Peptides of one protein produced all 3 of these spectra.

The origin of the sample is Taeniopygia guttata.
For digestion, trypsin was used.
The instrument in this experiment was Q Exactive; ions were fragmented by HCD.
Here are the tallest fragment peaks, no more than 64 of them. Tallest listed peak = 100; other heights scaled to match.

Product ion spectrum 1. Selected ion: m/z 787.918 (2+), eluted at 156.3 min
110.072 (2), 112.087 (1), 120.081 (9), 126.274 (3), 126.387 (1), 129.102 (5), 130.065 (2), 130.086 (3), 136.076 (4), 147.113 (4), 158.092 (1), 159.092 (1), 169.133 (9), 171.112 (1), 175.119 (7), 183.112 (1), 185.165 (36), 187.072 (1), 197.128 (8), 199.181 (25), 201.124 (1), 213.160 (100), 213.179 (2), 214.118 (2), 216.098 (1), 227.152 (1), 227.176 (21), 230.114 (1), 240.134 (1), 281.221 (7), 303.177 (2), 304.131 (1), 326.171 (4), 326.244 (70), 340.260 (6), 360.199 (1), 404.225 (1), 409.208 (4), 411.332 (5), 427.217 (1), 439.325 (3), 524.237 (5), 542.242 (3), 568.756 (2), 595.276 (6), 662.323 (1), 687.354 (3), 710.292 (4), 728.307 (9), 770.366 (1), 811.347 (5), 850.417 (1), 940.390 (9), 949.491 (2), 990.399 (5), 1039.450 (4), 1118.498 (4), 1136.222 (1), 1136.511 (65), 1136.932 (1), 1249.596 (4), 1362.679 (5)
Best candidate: IVLIPVETDADFDK
Est. probability: 99%
Peak identities: {"120.081": "immonium F", "129.102": "y1-H2O", "130.086": "y1-NH3", "147.113": "y1", "169.133": "internal-PV-CO", "185.165": "a2", "187.072": "internal-DA", "197.128": "internal-PV", "199.181": "internal-LI-CO", "213.160": "b2", "227.176": "internal-LI", "326.171": "internal-PVE", "326.244": "b3", "409.208": "y3", "411.332": "a4", "427.217": "internal-PVET", "439.325": "b4", "524.237": "y4", "542.242": "internal-PVETD", "568.756": "y10(2+)", "595.276": "y5", "710.292": "y6", "811.347": "y7", "940.390": "y8", "1039.450": "y9", "1118.498": "y10-H2O", "1136.511": "y10", "1249.596": "y11", "1362.679": "y12"}

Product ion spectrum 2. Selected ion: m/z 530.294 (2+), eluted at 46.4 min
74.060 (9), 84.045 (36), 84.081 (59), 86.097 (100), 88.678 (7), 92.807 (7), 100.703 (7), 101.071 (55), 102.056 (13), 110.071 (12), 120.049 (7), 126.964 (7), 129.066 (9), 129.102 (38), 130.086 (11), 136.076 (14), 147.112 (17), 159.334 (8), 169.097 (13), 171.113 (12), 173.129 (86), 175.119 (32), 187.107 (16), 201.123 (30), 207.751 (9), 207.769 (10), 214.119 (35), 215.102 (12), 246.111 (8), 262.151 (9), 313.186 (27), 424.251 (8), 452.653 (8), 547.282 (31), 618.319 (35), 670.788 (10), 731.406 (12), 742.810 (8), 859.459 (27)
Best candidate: TVQLAGVESR
Est. probability: 99%
Peak identities: {"74.060": "a1", "84.045": "immonium E-H2O", "86.097": "immonium L/I", "101.071": "immonium Q", "102.056": "immonium E", "129.066": "internal-AG", "173.129": "a2", "175.119": "y1", "201.123": "b2", "262.151": "y2", "313.186": "internal-QLA", "424.251": "b4-H2O", "547.282": "y5", "618.319": "y6", "731.406": "y7", "859.459": "y8"}

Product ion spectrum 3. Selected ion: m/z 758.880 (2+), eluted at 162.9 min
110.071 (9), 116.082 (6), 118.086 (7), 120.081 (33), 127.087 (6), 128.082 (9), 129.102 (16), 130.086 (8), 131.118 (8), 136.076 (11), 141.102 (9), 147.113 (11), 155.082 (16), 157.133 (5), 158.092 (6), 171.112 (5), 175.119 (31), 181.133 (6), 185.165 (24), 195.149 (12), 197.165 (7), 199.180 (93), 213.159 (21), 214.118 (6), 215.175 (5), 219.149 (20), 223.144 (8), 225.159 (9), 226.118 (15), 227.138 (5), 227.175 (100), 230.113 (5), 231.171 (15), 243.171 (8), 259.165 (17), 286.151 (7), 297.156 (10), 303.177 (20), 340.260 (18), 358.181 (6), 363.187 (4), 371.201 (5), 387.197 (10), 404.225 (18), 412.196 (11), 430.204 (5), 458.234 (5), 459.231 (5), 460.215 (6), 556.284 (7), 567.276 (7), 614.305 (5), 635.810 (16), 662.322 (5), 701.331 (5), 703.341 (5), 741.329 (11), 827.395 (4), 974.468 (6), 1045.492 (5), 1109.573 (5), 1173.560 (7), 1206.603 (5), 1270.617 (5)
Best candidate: FVPGAAFM[Oxidation]LGFSEK
Est. probability: 99%
Peak identities: {"120.081": "immonium F", "129.102": "y1-H2O", "130.086": "y1-NH3", "147.113": "y1", "219.149": "a2", "363.187": "y3", "567.276": "y5", "635.810": "y12(2+)", "827.395": "y7", "974.468": "y8", "1045.492": "y9", "1173.560": "y11", "1270.617": "y12"}

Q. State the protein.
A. Uncharacterized protein (VIT2, H0Z847).